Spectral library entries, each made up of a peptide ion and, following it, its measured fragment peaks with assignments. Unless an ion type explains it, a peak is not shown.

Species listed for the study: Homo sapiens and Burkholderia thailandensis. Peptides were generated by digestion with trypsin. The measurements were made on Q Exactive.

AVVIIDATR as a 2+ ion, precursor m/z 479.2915
143.118:88.3 [a2]
145.097:7.0 [int AT-CO]
158.092:6.1 [y1-NH3]
171.113:93.5 [b2]
171.149:68.0 [int VV-CO]
173.092:7.0 [int AT]
175.119:27.3 [y1]
185.165:41.0 [int VI-CO]
199.144:18.3 [int VV]
199.181:7.3 [int II-CO]
213.160:22.5 [int VI]
227.175:5.3 [int II]
259.140:5.5 [y2-NH3]
270.181:47.3 [b3]
347.204:40.7 [y3]
383.267:5.7 [b4]
462.230:37.2 [y4]
575.315:100.0 [y5]
688.399:86.3 [y6]
787.468:71.8 [y7]
Probability: 0.99

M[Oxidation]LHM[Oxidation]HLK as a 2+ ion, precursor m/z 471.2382
110.072:29.2 [Imm-H]
129.102:49.5 [y1-H2O]
130.087:30.7 [y1-NH3]
147.113:55.8 [y1]
197.129:6.9 [b2-CH4SO]
233.132:64.6 [a2]
242.187:5.0 [y2-H2O]
260.197:24.2 [y2]
261.127:8.5 [b2]
309.179:25.7 [y5-CH4SO++]
334.187:16.4 [b3-CH4SO]
341.179:28.3 [y5++]
341.644:7.1 [b5++]
380.173:5.3 [b3-H2O]
397.257:19.5 [y3]
397.721:8.1 [y6++]
398.183:20.4 [b3]
439.240:100.0 [precursor-CH4SO++]
462.729:4.5 [precursor-NH3++]
480.295:21.4 [y4-CH4SO]
481.223:6.6 [b4-CH4SO]
535.243:5.9 [int LHM[Oxidation]H]
544.295:17.2 [y4]
545.223:4.6 [b4]
617.353:30.2 [y5-CH4SO]
681.349:33.5 [y5]
730.434:4.3 [y6-CH4SO]
Probability: 0.99

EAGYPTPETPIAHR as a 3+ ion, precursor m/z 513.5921
102.055:9.4 [a1]
110.072:6.7 [Imm-H]
136.076:100.0 [Imm-Y]
171.113:17.6 [int PT-CO]
173.092:10.4 [a2]
175.119:15.5 [y1]
183.077:11.9 [b2-H2O]
199.108:22.1 [int PT]
201.087:4.9 [b2]
227.102:18.7 [int PE]
258.109:5.9 [b3]
297.180:8.5 [y5++]
312.178:4.6 [y2]
328.151:12.7 [int TPE]
383.215:6.9 [y3]
451.746:8.2 [y8-H2O++]
460.751:34.4 [y8++]
496.299:4.9 [y4]
593.353:31.3 [y5]
694.400:11.8 [y6]
698.315:7.3 [b7-H2O]
920.495:24.2 [y8]
Probability: 0.99

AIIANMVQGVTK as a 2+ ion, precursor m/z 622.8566
101.071:37.5 [Imm-Q]
129.102:18.8 [y1-H2O]
130.086:10.8 [y1-NH3]
147.113:21.1 [y1]
157.134:100.0 [a2]
173.128:8.8 [int VT-CO]
185.129:95.7 [b2]
186.088:6.4 [int AN]
199.181:10.3 [int II-CO]
201.123:8.5 [int VT]
227.175:7.6 [int II]
228.134:9.7 [int VQ]
248.161:18.6 [y2]
285.156:6.1 [int VQG]
298.212:28.4 [b3]
299.171:32.9 [int IAN]
317.126:5.4 [int ANM]
369.249:5.8 [b4]
404.251:24.6 [y4]
515.284:11.1 [y5-NH3]
532.309:19.7 [y5]
631.378:30.4 [y6]
762.417:20.5 [y7]
859.436:5.7 [y8-NH3]
876.462:47.0 [y8]
930.477:8.0 [y9-NH3]
947.492:81.7 [y9]
1060.585:35.8 [y10]
Probability: 0.99